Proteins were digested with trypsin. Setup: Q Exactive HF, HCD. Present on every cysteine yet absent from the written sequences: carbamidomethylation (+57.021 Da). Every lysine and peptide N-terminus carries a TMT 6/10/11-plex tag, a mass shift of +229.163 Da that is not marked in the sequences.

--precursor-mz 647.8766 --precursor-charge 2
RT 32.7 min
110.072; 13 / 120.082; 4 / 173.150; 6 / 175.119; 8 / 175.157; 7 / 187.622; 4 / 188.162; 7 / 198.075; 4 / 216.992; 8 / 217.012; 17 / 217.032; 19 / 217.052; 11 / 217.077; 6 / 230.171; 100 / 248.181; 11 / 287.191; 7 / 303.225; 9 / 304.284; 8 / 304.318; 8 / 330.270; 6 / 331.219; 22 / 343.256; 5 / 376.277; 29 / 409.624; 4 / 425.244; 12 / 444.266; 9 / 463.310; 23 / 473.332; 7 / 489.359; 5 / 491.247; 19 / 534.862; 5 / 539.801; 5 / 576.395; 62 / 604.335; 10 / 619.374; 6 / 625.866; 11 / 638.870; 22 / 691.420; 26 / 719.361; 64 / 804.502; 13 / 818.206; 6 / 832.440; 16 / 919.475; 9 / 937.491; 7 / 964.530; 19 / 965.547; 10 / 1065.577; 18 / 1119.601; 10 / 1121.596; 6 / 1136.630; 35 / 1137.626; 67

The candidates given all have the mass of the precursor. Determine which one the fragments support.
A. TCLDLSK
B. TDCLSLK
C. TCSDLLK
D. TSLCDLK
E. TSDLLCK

Option A.

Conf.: 99%
Labelled peaks: 230.171: whole tag, 719.361: b(4), 576.395: y(3), 376.277: y(1), 691.420: y(4), 463.310: y(2), 638.870: p-H2O^2, 331.219: b(1), 491.247: b(2), 964.530: y(6), 832.440: b(5), 804.502: y(5), 604.335: b(3), 303.225: a(1), 919.475: b(6)